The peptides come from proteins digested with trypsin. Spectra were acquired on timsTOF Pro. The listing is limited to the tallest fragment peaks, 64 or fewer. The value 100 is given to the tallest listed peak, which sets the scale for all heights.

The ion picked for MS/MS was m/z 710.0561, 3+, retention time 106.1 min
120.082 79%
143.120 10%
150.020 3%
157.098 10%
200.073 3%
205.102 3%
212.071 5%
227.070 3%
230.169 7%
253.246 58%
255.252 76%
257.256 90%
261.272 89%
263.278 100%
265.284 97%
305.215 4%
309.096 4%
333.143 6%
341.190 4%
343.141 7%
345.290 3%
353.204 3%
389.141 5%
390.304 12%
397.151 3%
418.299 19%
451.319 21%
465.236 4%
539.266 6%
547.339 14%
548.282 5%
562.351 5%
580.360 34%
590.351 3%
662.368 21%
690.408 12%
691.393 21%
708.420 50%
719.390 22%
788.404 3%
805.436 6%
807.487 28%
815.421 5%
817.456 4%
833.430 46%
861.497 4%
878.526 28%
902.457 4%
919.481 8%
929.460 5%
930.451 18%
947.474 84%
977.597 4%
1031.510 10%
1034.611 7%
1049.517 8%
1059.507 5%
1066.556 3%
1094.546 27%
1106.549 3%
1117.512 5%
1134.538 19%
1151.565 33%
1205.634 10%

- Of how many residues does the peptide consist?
  14 amino acid residues.

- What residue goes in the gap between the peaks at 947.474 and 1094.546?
  The residue mass of phenylalanine (F) is 147.068, which matches the gap of 147.072.

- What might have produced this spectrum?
  #1 (tmtpro)-IEDGNNFGVAVQEK(tmtpro) (99%)

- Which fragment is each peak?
  947.474 is b6, 120.082 is Imm-F, 708.420 is y3, 833.430 is b5, 580.360 is y2, 1151.565 is b8, 878.526 is y5, 807.487 is y4, 1094.546 is b7, 719.390 is b4, 662.368 is b3, 451.319 is y1, 691.393 is y3-NH3, 418.299 is b1, 1134.538 is b8-NH3, 930.451 is b6-NH3, 547.339 is b2, 390.304 is a1, 690.408 is y3-H2O, 157.098 is int GV, 919.481 is a6, 1034.611 is y7, 805.436 is a5, 562.351 is y2-H2O, 929.460 is b6-H2O, 815.421 is b5-H2O, 861.497 is y5-NH3, 305.215 is whole tag, 977.597 is y6

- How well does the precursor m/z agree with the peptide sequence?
  Taking 710.0559 as the calculated m/z, the error equals +0.3 ppm.